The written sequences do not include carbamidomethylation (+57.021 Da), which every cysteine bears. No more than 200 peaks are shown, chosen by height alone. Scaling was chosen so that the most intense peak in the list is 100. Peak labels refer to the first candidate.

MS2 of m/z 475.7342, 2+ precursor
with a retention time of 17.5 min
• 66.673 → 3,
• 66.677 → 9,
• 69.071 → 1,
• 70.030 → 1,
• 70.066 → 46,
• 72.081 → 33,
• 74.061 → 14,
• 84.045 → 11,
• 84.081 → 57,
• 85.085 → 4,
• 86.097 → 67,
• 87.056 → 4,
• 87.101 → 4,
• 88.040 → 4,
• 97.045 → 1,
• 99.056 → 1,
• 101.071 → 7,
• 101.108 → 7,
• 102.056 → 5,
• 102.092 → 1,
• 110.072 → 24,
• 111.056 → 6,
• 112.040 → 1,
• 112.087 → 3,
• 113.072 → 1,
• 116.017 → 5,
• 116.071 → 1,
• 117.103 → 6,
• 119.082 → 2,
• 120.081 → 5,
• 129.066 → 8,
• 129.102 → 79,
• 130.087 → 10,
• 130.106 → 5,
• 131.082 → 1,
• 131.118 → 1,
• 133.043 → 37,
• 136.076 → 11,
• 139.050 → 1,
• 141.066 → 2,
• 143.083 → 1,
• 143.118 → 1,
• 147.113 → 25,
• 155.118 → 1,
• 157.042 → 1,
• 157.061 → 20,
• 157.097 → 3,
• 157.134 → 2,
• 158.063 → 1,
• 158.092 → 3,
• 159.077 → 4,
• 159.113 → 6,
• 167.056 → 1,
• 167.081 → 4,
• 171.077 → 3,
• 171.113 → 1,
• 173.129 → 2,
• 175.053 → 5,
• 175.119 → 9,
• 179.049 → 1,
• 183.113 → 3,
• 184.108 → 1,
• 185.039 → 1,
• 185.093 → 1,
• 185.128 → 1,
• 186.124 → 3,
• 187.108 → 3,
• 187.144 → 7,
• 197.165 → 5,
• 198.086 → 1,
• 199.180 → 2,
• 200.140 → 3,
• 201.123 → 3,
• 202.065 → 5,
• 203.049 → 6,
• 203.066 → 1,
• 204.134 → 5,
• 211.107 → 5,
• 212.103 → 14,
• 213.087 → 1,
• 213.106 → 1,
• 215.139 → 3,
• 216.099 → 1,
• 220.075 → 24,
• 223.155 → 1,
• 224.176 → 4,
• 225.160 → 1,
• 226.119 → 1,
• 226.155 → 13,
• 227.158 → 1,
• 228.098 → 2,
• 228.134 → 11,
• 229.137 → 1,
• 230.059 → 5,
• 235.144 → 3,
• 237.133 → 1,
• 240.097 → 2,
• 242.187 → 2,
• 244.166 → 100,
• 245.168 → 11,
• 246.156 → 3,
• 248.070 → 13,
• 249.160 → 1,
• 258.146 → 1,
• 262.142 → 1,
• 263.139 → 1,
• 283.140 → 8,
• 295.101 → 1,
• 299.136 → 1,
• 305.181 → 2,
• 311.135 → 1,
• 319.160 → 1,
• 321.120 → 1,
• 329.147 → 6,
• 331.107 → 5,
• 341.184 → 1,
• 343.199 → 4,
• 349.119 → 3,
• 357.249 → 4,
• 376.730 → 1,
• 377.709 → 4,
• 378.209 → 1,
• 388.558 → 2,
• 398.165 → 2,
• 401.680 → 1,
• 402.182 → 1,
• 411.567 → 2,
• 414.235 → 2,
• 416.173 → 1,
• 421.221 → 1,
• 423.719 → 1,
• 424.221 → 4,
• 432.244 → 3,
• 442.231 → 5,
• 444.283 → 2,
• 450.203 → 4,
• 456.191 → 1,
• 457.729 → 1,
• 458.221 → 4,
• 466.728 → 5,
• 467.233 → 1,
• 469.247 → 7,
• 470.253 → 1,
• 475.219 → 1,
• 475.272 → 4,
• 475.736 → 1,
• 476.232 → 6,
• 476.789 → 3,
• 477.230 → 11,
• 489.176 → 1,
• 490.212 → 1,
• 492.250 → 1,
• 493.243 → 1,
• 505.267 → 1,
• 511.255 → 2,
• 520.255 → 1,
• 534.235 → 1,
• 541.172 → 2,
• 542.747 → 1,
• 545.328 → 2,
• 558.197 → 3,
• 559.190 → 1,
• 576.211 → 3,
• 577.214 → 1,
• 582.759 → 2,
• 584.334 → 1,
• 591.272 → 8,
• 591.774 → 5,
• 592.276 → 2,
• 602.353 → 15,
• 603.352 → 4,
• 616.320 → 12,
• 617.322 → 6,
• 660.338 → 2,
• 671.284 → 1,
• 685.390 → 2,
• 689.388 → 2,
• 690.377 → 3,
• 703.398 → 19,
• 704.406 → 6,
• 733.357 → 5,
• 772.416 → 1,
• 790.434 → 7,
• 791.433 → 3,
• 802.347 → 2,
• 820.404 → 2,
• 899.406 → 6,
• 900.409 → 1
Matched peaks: y(1) at 147.113; y(2) at 244.166; y(3) at 357.249; y(4) at 444.283; y(5) at 545.328; y(6) at 602.353; y(7) at 703.398; y(8) at 790.434; b(2) at 248.070; b(3) at 349.119; y(1)-H2O at 129.102; y(1)-NH3 at 130.087; y(2)-H2O at 226.155; y(6)-H2O at 584.334; y(7)-H2O at 685.390; y(7)-H2O^2 at 343.199; y(8)-H2O at 772.416; b(2)-H2O at 230.059; b(3)-H2O at 331.107; b(5)-H2O at 489.176; b(6)-H2O at 576.211; a(1) at 133.043; a(2) at 220.075; a(3) at 321.120; precursor-H2O^2 at 466.728; precursor^2 at 475.736; internal-TG-CO at 131.082; internal-TG-H2O at 141.066; internal-TG at 159.077; internal-SI-CO at 173.129; internal-SI-H2O at 183.113; internal-SI at 201.123; P immonium at 70.066; T immonium at 74.061; K-NH3 immonium at 84.081; L/I immonium at 86.097; K immonium at 101.108; K-NH3 immonium isotope at 85.085; L/I immonium isotope at 87.101; y(1)-H2O isotope at 130.106; y(2)-H2O isotope at 227.158; y(2) isotope at 245.168; precursor-H2O^2 isotope at 467.233; b(6)-H2O isotope at 577.214; y(6) isotope at 603.352; y(7) isotope at 704.406; y(8) isotope at 791.433
Assignment: CSTGTSIPK [99%]
PTMs: only the fixed ones; Molecular formula: C38H67N11O15S; Mass error: -0.0 ppm; Source protein: Uncharacterized protein (GL50803_0011380, A8BGZ9); Measured neutral mass: 949.454 Da

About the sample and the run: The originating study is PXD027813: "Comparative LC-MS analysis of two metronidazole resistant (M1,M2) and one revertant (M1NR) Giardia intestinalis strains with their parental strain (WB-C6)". Organism: Giardia lamblia ATCC 50803. Sample details: material: trophozoite cells; medium: TYI-S-33; strain: WB-C6; genotype: parental, metronidazole sensitive. Digestion of the proteins employed trypsin. Precursors were fragmented using HCD; instrument: Q Exactive Plus.